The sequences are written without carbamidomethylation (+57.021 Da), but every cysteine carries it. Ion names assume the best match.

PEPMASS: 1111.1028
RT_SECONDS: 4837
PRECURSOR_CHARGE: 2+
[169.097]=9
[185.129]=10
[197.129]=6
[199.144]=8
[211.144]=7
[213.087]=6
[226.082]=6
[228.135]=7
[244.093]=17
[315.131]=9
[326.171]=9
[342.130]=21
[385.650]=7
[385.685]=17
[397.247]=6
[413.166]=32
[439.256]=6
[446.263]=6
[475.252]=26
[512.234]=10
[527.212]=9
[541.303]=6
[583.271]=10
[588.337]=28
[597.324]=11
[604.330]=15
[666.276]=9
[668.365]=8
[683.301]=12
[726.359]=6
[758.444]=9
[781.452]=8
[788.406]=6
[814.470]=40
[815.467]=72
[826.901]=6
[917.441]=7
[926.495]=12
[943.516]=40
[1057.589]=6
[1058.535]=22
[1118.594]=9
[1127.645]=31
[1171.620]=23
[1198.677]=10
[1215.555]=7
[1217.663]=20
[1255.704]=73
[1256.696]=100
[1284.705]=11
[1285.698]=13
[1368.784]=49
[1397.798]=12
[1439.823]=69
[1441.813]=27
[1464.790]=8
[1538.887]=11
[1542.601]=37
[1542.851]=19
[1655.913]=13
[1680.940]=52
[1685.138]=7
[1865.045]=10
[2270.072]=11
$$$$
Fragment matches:
475.25	y5
588.34	y6
758.44	y8
815.47	y9
943.52	y10
1127.65	y12
1198.68	y13
1255.70	y14
1368.78	y15
1439.82	y16
1538.89	y17
683.30	b7
926.50	y10-NH3
666.28	b7-NH3
228.14	int GGI
342.13	int PDE
413.17	int PDEA
512.23	int PDEAV
583.27	int PDEAVA
1256.70	y14 iso1
Potential peptides:
- GVNPDEAVAIGAAIQGGILGGDVK - 90%
Modifications: none
Calculated mass: 2220.1750 Da
Precursor error: +7.2 ppm
Explained intensity: 53%
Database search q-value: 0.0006
Precursor neutral mass: 2220.191 Da

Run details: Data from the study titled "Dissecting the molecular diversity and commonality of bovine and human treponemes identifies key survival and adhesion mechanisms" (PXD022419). Conditions of this sample: organism: Treponema phagedenis; material: cell pellet. The enzyme used for digestion was trypsin. The instrument used was Q Exactive.